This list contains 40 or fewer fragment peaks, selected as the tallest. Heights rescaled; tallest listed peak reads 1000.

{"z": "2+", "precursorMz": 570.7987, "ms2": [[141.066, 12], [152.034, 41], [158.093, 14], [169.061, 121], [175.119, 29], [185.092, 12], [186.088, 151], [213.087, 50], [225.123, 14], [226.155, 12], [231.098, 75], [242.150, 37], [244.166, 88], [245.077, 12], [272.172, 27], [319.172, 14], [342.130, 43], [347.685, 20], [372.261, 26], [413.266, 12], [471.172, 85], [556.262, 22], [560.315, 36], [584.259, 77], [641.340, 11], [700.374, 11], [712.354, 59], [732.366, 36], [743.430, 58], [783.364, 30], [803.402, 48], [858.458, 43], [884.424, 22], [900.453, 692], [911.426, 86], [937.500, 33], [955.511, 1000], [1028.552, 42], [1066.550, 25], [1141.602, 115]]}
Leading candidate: GQPDEELKPK
Assignment confidence: 99%
Mods: none
Error: +0.5 ppm
Protein: Tyrosine--tRNA ligase, cytoplasmic (Yars1, Q91WQ3)
Protein's organism: Mus musculus
Measured neutral mass: 1139.583 Da
What each peak is: y8 (955.511), b2 (186.088), b2-NH3 (169.061), y2 (244.166), internal PDEE (471.172), internal PDEEL (584.259), internal PDEELK (712.354), y6 (743.430), internal PD (213.087), y7 (858.458), internal PDE (342.130), y8-H2O (937.500), y3 (372.261), y9-NH3 (1066.550), a2 (158.093), internal DE (245.077), internal PD-CO (185.092), y2-H2O (226.155)

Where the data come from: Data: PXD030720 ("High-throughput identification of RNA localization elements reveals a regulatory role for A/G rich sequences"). In terms of species, the sample is from Mus musculus. The study identifies RNA sequence elements in mouse 3′ UTRs that direct transcripts to neurites, using a massively parallel reporter assay in neuronal cell lines. Proteins binding the identified localization elements were found by pull-down with desthiobiotinylated RNA probes from lysates of differentiated CAD or N2a cells, followed by LC-MS/MS. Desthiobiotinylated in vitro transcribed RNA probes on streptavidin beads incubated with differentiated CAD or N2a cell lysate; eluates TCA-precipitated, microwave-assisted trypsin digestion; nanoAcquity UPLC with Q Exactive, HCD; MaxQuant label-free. Recorded for this sample: material: RNA pull-down eluate from differentiated neuronal cell lysate; extract: desthiobiotinylated RNA affinity purification. Proteins were cut into peptides with trypsin. The mass spectrometer used for acquisition was Q Exactive HF. The peak lists were processed by MaxQuant, which moves fragments of known charge to their 1+ m/z.